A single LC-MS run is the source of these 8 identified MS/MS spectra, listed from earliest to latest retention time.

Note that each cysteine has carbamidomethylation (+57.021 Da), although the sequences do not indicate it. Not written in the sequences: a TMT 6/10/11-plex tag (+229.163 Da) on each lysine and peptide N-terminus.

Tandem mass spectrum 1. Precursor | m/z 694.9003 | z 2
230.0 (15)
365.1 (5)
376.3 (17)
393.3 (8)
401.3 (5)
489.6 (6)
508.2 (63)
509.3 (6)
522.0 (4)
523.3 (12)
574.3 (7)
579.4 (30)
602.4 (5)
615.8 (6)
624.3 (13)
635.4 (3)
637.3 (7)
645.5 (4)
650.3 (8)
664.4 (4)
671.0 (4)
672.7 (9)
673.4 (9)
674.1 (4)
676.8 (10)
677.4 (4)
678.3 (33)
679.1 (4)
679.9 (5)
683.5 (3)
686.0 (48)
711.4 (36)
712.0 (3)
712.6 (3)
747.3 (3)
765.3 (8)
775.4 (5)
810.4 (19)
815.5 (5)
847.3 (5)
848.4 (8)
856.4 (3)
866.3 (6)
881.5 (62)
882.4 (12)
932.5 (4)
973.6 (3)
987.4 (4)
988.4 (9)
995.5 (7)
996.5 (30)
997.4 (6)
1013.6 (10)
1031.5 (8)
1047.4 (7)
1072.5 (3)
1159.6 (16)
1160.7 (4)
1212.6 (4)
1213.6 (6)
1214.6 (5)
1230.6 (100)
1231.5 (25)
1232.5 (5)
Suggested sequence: YDAVSTFK (almost certain, 99%)
Chemical formula: C59[13C]8H103N11[15N]2O18 | Taxon: Escherichia coli | Neutral mass: 1387.786 Da
Interpreted peaks:
  365.1 a1
  376.3 y1
  393.3 b1
  508.2 b2
  509.3 b2 13C
  523.3 y2
  579.4 b3
  624.3 y3
  650.3 a4
  678.3 b4
  679.1 b4 13C
  686.0 prec-H2O²⁺
  711.4 y4
  747.3 b5-H2O
  765.3 b5
  810.4 y5
  848.4 b6-H2O
  866.3 b6
  881.5 y6
  882.4 y6 13C
  995.5 b7-H2O
  996.5 y7
  997.4 y7 13C
  1013.6 b7

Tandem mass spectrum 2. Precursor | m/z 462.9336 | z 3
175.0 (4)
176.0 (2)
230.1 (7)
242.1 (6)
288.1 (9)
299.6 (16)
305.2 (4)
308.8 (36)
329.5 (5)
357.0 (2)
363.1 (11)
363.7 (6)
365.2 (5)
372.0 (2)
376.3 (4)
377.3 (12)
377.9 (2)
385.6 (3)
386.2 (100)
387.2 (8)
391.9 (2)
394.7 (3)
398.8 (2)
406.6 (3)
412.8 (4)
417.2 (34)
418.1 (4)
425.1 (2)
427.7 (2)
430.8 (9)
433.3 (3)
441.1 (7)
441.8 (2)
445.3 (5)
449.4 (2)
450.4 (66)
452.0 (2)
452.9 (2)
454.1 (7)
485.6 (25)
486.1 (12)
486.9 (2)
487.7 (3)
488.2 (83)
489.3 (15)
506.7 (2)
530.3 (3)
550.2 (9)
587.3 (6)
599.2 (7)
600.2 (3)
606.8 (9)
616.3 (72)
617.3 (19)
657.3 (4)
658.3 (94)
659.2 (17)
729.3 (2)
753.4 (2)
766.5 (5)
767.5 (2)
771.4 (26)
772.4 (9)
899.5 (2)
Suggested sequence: ELDALQAEIR (almost certain, 99%)
Chemical formula: C57[13C]4H104N15[15N]O20 | Taxon: Escherichia coli | Neutral mass: 1385.779 Da
Interpreted peaks:
  175.0 y1
  288.1 y2
  299.6 y5-H2O²⁺
  308.8 y5²⁺
  365.2 y6²⁺
  377.3 b5-H2O²⁺
  386.2 b5²⁺
  417.2 y3
  418.1 y3 13C
  450.4 b6²⁺
  485.6 b7²⁺
  488.2 y4
  489.3 y4 13C
  550.2 b8²⁺
  587.3 b3
  606.8 b9²⁺
  616.3 y5
  617.3 y5 13C
  658.3 b4
  659.2 b4 13C
  729.3 y6
  753.4 b5-H2O
  771.4 b5
  772.4 b5 13C
  899.5 b6

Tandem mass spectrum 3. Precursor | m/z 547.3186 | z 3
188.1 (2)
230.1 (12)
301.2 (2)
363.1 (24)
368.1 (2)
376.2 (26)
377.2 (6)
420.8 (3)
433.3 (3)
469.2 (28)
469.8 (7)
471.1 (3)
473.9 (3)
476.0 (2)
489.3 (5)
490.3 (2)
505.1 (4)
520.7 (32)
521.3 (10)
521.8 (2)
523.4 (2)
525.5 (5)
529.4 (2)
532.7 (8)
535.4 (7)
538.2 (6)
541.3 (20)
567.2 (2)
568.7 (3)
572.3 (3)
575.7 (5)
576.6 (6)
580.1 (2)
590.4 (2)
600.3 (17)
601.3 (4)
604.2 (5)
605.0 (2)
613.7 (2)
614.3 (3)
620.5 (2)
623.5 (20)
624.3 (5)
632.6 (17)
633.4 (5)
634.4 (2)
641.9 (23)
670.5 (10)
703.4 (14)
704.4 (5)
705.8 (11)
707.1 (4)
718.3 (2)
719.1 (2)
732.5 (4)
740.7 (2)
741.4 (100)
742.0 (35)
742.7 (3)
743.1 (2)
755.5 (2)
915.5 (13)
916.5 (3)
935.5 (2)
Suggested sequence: AIGEVTDVVEK + a sodium ion in place of a proton (+21.982 Da) (site open) (highly likely, 90%)
Taxon: Escherichia coli | Neutral mass: 1638.934 Da
Interpreted peaks:
  301.2 b1
  376.2 y1
  377.2 y1 13C
  420.8 y5²⁺
  469.2 b7²⁺
  505.1 y2
  520.7 y7²⁺
  541.3 prec-H2O³⁺
  600.3 b4
  601.3 b4 13C
  604.2 y3
  632.6 b10²⁺
  670.5 y10²⁺
  703.4 y4
  704.4 y4 13C

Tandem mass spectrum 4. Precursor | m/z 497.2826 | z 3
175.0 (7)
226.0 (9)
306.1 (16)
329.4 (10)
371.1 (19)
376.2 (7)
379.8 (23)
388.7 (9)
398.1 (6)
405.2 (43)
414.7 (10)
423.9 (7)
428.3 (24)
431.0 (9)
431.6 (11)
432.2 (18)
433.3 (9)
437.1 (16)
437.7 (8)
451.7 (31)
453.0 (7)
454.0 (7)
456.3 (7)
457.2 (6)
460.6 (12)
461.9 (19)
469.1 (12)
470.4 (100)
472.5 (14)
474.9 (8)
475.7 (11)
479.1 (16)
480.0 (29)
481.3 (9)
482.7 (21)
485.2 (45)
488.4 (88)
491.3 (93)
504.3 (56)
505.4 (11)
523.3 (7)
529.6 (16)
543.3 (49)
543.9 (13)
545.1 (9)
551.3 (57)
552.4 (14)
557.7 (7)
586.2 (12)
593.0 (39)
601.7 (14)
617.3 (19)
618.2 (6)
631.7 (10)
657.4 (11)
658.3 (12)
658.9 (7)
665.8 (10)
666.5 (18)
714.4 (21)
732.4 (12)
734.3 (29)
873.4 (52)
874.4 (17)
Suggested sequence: LGGEATDIVVMR (almost certain, 99%)
Chemical formula: C61[13C]4H113N16[15N]O20S | Neutral mass: 1488.826 Da
Interpreted peaks:
  175.0 y1
  306.1 y2
  379.8 b6²⁺
  405.2 y3
  428.3 b7-H2O²⁺
  437.7 b7²⁺
  491.3 prec-H2O³⁺
  504.3 y4
  505.4 y4 13C
  543.3 b9²⁺
  586.2 b4
  593.0 b10²⁺
  617.3 y5
  618.2 y5 13C
  657.4 b5
  658.3 b11²⁺
  732.4 y6
  873.4 b7
  874.4 b7 13C

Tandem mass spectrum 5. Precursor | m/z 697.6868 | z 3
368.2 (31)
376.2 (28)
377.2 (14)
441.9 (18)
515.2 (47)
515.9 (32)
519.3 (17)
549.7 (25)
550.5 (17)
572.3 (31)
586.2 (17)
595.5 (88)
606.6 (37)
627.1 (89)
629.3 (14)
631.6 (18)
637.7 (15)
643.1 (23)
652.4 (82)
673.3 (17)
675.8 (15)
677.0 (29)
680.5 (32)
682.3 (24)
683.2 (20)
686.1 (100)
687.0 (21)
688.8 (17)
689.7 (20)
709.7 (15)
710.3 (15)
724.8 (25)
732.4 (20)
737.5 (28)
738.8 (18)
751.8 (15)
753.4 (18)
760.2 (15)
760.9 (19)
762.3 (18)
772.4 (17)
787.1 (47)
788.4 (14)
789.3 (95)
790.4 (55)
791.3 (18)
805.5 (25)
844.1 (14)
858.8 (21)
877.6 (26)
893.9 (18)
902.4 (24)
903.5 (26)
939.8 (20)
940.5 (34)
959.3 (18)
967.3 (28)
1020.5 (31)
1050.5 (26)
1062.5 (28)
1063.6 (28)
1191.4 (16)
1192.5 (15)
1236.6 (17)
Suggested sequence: GIDHTFECIGNVNVMR (almost certain, 99%)
Chemical formula: C86[13C]4H144N25[15N]O27S2 | Taxon: Escherichia coli | Neutral mass: 2090.039 Da
Interpreted peaks:
  515.2 b3 or b7²⁺
  519.3 y4
  595.5 b8²⁺
  652.4 b4
  680.5 b10²⁺
  732.4 y6
  737.5 b11²⁺
  753.4 b5
  772.4 y7-NH3
  787.1 b12²⁺
  789.3 y7
  790.4 y7 13C
  844.1 b13²⁺
  893.9 b14²⁺ or y15-H2O²⁺
  902.4 y8
  959.3 b15²⁺
  1062.5 y9
  1191.4 y10
  1192.5 y10 13C

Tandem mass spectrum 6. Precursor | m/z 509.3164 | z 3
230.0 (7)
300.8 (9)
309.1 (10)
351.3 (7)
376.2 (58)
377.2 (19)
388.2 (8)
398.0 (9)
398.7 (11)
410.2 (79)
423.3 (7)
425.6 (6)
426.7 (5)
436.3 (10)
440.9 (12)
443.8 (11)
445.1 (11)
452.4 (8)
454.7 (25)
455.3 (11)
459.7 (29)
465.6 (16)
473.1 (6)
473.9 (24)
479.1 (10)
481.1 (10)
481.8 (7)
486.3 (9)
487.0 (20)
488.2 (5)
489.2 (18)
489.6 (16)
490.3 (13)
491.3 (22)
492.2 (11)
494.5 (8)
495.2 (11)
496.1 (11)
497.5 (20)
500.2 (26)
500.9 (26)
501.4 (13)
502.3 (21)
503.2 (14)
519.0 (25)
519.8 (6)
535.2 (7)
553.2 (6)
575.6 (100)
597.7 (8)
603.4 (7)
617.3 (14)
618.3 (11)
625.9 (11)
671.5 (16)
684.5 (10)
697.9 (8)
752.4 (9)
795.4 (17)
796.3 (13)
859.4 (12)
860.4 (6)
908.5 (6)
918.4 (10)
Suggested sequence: TGFPYIQLK via the M+1 peak (almost certain, 99%)
Chemical formula: C68[13C]8H119N13[15N]2O17 | Taxon: Escherichia coli | Neutral mass: 1524.927 Da (M+1 peak)
Interpreted peaks:
  309.1 y3²⁺
  376.2 y1
  377.2 y1 13C
  388.2 b2
  454.7 b6²⁺
  489.2 y2
  519.0 b7²⁺
  535.2 b3
  575.6 b8²⁺
  597.7 y8²⁺
  617.3 y3
  795.4 b5
  908.5 b6

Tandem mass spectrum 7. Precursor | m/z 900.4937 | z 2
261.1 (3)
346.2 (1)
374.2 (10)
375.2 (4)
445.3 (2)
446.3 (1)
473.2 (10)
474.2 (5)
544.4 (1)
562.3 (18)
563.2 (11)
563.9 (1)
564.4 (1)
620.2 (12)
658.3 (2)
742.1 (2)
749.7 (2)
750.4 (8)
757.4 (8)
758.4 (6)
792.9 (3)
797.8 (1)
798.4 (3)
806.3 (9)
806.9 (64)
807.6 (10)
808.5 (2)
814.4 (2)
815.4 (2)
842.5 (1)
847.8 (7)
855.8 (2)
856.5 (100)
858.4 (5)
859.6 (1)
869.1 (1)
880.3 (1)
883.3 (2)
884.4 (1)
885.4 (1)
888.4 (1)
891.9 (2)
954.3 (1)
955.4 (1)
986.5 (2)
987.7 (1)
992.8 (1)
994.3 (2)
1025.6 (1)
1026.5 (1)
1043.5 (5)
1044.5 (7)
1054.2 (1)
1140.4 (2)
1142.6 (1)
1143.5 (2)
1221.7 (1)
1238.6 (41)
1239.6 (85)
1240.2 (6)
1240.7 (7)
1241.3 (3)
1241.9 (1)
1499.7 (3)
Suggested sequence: GIEEVGPNNVPYIVA (highly likely, 90%)
Chemical formula: C79[13C]4H131N18[15N]O25 | Taxon: Escherichia coli | Neutral mass: 1798.973 Da
Interpreted peaks:
  562.3 y5
  757.4 b5
  1043.5 y10
  1238.6 b10

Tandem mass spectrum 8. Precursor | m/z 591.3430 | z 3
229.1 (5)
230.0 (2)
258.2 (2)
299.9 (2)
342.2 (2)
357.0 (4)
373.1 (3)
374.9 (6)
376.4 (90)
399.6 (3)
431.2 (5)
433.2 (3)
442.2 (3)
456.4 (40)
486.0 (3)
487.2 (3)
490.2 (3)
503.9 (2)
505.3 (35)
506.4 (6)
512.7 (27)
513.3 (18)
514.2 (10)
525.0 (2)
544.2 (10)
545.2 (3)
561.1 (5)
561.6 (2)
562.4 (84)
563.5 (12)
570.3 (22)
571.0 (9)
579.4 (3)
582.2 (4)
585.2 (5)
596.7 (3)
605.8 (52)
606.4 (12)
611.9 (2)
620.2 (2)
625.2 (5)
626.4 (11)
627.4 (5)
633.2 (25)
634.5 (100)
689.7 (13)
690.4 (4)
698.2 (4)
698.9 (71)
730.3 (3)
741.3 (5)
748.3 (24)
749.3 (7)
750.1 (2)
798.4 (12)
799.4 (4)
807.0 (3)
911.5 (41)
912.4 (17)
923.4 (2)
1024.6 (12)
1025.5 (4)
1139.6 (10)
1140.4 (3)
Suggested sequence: PWIDGLLDAGEK (almost certain, 99%)
Chemical formula: C76[13C]8H132N16[15N]2O23 | Taxon: Escherichia coli | Neutral mass: 1771.007 Da
Interpreted peaks:
  376.4 y1
  431.2 y6²⁺
  456.4 b6²⁺
  505.3 y2
  506.4 y2 13C
  512.7 b7²⁺
  513.3 b2
  544.2 y3-H2O
  545.2 y3-H2O 13C
  562.4 y3
  563.5 y3 13C
  570.3 b8²⁺
  605.8 b9²⁺
  626.4 b3
  627.4 b3 13C
  633.2 y4
  634.5 b10²⁺
  698.9 b11²⁺
  730.3 y5-H2O
  741.3 b4
  748.3 y5
  749.3 y5 13C
  798.4 b5
  799.4 b5 13C
  911.5 b6
  912.4 b6 13C
  1024.6 b7
  1025.5 b7 13C
  1139.6 b8

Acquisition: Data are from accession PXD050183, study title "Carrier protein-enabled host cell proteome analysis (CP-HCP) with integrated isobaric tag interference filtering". Material from Escherichia coli was analysed. Experimental condition: strain: DH5-alpha; material: cell lysate digest; medium: LB broth. Protease used: trypsin. MS2 spectra: CID, acquired on Orbitrap Fusion. Fragment masses are of low resolution, good to about 0.5 m/z.